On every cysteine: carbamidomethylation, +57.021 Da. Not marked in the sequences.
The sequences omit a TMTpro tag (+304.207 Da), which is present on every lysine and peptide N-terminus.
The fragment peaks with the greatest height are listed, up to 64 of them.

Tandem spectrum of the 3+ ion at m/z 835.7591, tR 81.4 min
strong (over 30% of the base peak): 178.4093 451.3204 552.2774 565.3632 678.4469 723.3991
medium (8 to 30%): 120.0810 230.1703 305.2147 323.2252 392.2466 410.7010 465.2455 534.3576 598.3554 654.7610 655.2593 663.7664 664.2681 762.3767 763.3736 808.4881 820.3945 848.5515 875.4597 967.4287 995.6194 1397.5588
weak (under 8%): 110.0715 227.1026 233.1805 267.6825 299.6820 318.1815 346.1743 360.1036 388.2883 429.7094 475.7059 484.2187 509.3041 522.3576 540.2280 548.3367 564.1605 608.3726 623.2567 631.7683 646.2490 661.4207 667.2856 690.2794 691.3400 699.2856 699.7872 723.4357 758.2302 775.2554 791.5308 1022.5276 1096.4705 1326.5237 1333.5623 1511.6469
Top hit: SCPNGM(+15.99)EDDAIFGILNK
Conf.: almost certain, 99%
Mods: oxidation on M6; Formula: C95[13C]14H175N23[15N]4O35S2; Monoisotopic mass: 2504.2536 Da; Mass error: +0.7 ppm; Share of listed intensity explained: 44%; Cleavages seen: 14 of 16; Protein: Protein phosphatase Slingshot homolog 1 (SSH1, Q8WYL5); Position in protein: 625-641; Species: Homo sapiens; Order not shown by the fragments: P3-N4
Assigned peaks:
| m/z | ion |
|---|---|
| 565.3632 | y2+ |
| 451.3204 | y1+ |
| 552.2774 | b2+ |
| 678.4469 | y3+ |
| 763.3736 | b4+ |
| 848.5515 | y5+ |
| 1397.5588 | b10+ |
| 995.6194 | y6+ |
| 120.0810 | Imm-F |
| 967.4287 | b6+ |
| 305.2147 | cleaved tag |
| 392.2466 | b1+ |
| 820.3945 | b5+ |
| 791.5308 | y4+ |
| 1326.5237 | b9+ |
| 318.1815 | int. IFG |
| 360.1036 | int. EDD |
| 548.3367 | y2-NH3+ |
| 1333.5623 | b10-CH4SO+ |
| 1096.4705 | b7+ |
| 661.4207 | y3-NH3+ |

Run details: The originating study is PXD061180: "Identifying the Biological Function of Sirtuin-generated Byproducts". Derived from Homo sapiens. Recorded for this sample: strain: HCT116; material: cell lysate; extract: soluble fraction after 48-58 °C heat gradient; multiplexed treatments: water control, O-acetyl-ADP-ribose, ADP-ribose, nicotinamide, NAD, AMP (1 mM each). The protease used was trypsin. For these measurements the instrument was Orbitrap Fusion Lumos and fragmentation was done by HCD.